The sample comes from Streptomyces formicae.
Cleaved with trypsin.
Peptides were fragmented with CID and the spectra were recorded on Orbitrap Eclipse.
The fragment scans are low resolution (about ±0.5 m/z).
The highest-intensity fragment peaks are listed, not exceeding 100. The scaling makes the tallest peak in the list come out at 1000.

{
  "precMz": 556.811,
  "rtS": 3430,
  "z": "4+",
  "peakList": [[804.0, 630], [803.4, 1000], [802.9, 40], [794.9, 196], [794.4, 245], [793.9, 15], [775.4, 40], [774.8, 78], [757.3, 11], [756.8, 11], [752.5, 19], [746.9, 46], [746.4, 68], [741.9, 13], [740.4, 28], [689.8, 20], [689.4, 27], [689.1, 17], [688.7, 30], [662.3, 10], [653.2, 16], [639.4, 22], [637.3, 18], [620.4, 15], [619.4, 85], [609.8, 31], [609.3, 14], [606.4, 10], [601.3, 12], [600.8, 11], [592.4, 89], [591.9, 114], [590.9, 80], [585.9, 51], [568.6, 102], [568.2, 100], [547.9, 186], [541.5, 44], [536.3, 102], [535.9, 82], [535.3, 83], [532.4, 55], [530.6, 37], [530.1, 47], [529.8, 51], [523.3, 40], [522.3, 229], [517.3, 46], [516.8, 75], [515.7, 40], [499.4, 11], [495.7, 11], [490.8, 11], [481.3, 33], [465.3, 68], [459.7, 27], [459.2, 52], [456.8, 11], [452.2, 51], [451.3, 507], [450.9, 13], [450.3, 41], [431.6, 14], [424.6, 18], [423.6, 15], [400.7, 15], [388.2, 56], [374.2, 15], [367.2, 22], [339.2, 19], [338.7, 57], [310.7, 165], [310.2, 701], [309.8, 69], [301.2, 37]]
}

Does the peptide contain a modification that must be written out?
Yes, the peptide is modified: a TMTpro tag on the N-terminus and a TMTpro tag on K17.

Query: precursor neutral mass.
Mass (neutral) 2223.215 Da, computed as (m/z − 1.00728) × 4.

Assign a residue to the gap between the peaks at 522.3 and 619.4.
The difference is 97.1, which corresponds to proline (P), residue mass 97.1.

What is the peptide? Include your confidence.
[+304.2071]-DGAPEVHVAPVDGGPAK[+304.2071] - 99%

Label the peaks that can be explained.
[(451.3, "y1"), (522.3, "y2"), (619.4, "y3"), (310.2, "y3 2+"), (590.9, "b9 2+"), (639.4, "b10 2+"), (803.4, "b14 2+"), (459.2, "b2-H2O"), (794.4, "b14-H2O 2+"), (452.2, "y1 M+1"), (523.3, "y2 M+1"), (620.4, "y3 M+1")]

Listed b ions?
b9, b10 and b14.